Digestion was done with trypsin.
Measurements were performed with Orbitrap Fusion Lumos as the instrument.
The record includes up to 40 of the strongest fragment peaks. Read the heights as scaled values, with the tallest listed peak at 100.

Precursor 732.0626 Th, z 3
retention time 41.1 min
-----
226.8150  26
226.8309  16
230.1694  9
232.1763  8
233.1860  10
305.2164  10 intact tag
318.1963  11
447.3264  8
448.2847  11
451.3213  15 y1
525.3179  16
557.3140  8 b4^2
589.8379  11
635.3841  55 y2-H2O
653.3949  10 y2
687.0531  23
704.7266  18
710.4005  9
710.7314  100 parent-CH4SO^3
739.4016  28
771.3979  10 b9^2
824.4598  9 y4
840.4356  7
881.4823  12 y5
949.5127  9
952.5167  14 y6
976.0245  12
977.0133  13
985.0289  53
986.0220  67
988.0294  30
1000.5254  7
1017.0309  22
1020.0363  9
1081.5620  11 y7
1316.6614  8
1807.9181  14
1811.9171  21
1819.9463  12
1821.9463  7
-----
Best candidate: (tmtpro)-M(ox)NK(tmtpro)DEAGGNW(ox)K(tmtpro) - tentative